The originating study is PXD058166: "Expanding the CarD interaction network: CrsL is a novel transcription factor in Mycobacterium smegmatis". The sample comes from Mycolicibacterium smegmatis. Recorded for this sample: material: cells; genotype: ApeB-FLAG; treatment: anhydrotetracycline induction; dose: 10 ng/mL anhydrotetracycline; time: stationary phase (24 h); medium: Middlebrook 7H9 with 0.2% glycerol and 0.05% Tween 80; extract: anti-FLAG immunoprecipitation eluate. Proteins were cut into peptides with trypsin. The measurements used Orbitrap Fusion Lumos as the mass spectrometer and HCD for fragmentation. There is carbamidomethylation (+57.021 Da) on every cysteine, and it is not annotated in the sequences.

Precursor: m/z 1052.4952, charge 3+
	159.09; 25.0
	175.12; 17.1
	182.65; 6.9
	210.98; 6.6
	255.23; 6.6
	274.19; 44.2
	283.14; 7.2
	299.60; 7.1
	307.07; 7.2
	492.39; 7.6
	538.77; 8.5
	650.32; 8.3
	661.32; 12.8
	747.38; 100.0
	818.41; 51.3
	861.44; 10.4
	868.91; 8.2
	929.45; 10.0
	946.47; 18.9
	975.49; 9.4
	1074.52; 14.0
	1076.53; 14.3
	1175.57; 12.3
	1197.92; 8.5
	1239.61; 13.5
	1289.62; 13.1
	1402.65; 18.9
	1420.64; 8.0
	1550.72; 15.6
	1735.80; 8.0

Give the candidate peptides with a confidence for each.
FRLEDSINTYYFWMNTQQAPFNDVR
Estimated confidence: 0.99
Other candidates: none

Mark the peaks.
imm(W) at 159.09; y1 at 175.12; y2 at 274.19; b9++ at 538.77; y5 at 650.32; b5 at 661.32; y6 at 747.38; y7 at 818.41; b7 at 861.44; y8-NH3 at 929.45; y8 at 946.47; b8 at 975.49; y9 at 1074.52; b9 at 1076.53; y10 at 1175.57; b10 at 1239.61; y11 at 1289.62; b11 at 1402.65; y12 at 1420.64; b13 at 1735.80

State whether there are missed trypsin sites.
1, C-terminal to R2.

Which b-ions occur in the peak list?
b5, b7, b8, b9, b10, b11 and b13.

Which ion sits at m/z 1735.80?
The ion observed at m/z 1735.80 is b13. It represents the first 13 residues (FRLEDSINTYYFW), charge 1+.

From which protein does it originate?
Extracellular solute-binding protein, family protein 5, putative (MSMEG_0643, A0QQ65), residues 300 to 324.